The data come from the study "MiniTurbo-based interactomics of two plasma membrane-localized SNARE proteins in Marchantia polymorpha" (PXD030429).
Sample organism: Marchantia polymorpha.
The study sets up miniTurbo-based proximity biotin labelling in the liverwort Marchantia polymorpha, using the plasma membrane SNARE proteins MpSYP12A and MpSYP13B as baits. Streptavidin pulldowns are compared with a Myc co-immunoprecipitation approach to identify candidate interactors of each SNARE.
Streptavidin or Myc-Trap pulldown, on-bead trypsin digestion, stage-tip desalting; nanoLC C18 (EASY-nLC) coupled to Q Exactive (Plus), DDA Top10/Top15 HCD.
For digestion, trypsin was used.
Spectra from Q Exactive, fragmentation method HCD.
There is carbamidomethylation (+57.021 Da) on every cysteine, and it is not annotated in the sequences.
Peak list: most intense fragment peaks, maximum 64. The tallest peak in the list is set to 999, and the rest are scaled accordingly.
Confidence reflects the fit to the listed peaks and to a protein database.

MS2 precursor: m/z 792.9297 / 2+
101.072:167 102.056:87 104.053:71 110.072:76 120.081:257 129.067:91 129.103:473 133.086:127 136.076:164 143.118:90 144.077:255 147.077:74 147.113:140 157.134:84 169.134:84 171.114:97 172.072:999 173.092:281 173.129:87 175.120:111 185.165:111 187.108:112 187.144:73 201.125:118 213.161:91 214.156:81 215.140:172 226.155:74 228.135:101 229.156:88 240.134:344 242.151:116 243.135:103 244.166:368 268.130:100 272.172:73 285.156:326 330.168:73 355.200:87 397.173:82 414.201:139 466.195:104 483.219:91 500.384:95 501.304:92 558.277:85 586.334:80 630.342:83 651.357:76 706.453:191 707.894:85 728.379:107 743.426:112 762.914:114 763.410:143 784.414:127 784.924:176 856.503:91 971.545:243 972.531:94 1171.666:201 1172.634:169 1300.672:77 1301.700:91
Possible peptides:
1. (+43.01)-QLESIDIIEKEPK (0.90)
Mass error: +2.6 ppm
Backbone bonds with an ion: 10 of 12
Order taken from the database: S4-I5, K10-E11
Peak annotations:
101.07	immonium Q
102.06	immonium E
129.10	y1-18
144.08	a1
147.11	y1
172.07	b1
226.16	y2-18
244.17	y2
268.13	b2-17
285.16	b2
330.17	internal LES
355.20	y3-18
397.17	b3-17
414.20	b3
483.22	b4-18
501.30	y4
586.33	y10^2
630.34	y5
743.43	y6
784.41	prec-17^2
856.50	y7
971.55	y8
1171.67	y10